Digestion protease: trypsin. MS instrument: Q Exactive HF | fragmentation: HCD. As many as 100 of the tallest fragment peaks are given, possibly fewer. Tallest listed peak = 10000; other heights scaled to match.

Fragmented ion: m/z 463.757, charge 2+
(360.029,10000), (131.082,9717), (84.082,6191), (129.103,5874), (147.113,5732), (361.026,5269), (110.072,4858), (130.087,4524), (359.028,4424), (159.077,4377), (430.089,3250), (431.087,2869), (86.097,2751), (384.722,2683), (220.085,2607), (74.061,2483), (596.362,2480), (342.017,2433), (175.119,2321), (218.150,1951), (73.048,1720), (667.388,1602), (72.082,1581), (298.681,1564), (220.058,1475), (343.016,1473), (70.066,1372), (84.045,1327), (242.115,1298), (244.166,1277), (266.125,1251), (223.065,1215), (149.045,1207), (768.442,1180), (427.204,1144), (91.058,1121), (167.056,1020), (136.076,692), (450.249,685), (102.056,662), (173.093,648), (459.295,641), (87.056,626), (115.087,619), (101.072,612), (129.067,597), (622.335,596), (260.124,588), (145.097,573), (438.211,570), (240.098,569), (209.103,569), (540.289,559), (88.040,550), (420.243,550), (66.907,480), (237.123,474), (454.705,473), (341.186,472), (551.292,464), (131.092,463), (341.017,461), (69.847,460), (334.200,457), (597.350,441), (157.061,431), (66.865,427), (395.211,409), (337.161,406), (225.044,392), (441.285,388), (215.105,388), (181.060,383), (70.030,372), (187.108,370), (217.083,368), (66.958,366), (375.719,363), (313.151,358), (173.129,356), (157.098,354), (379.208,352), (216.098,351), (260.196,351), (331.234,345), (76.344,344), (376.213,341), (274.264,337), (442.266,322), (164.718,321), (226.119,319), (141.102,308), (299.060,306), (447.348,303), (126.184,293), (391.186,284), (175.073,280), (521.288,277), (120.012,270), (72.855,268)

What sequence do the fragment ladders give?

The precursor is at m/z 463.757, its charge is 2+, and its neutral mass is 925.499 Da.

y-ion series, C-terminus onward, starting at 19.018 (water plus a proton):
y1 147.113: +128.095 = K
y2 218.150: +71.037 = A
y3 331.234: +113.084 = L/I
y4 459.295: +128.061 = Q
y5 596.362: +137.067 = H
y6 667.388: +71.026 = A
y7 768.442: +101.054 = T
Subtracting the last y ion from MH+: 158.06 = possibly A + S, or G + T (order not shown)

Starting from a proton (1.007), the b series reads from the N-terminus:
b2 159.077: +158.070 = possibly A + S, or G + T (order not shown)
b3 260.124: +101.047 = T

The steps fix <gap 158.070>TAHQLAK, where a mass stands for residues that they leave open. I and L are not distinguished.

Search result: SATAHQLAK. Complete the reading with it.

The gap of 158.070 is SA, calculated 158.069.
Total: 925.498 Da calculated, 925.499 Da from the precursor.

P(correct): 99%
Ions assigned: a2 (131.082); imm(K-17) (84.082); y1-18 (129.103); y1 (147.113); imm(H) (110.072); y1-17 (130.087); b2 (159.077); imm(L/I) (86.097); y7(2+) (384.722); imm(T) (74.061); y5 (596.362); y2 (218.150); y6 (667.388); y5(2+) (298.681); imm(Q-17) (84.045); b3-18 (242.115); y7 (768.442); internal AHQL (450.249); y4 (459.295); imm(Q) (101.072); b3 (260.124); internal TAHQ (438.211); y8(2+) (420.243); y1-17 13C (131.092); y6(2+) (334.200); internal AHQ (337.161); y4-18 (441.285); y7-18(2+) (375.719); b4-18 (313.151); internal HQL (379.208); y3 (331.234); y7-17(2+) (376.213); y4-17 (442.266)